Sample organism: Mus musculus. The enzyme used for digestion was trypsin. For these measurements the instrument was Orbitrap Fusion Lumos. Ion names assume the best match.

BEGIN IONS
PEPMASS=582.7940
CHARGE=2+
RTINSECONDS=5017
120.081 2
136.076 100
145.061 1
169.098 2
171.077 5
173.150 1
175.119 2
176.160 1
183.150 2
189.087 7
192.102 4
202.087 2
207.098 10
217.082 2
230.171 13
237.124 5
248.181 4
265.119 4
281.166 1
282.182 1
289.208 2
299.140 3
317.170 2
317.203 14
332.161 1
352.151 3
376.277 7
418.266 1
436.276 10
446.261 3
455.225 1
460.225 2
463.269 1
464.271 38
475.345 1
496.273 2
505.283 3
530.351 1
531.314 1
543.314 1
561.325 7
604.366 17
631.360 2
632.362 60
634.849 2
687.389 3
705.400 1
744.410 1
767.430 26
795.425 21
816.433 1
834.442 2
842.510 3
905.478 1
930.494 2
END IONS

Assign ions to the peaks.
136.076 → Y immonium
632.362 → b4
464.271 → b2
767.430 → a5
795.425 → b5
604.366 → a4
317.203 → b1
230.171 → whole tag
207.098 → y2
436.276 → a2
561.325 → b3
189.087 → y2-H2O
237.124 → int YT-CO
265.119 → int YT
446.261 → b2-H2O
352.151 → y3-H2O
289.208 → a1
169.098 → int PA
120.081 → F immonium
332.161 → int PAY
543.314 → b3-H2O

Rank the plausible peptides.
(+229.16)-SFPAYYTS
Match confidence: 99%

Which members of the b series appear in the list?
b1, b2, b3, b4 and b5.

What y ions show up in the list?
y2.

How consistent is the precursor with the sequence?
We calculate m/z 582.7924, so the error is +2.8 ppm.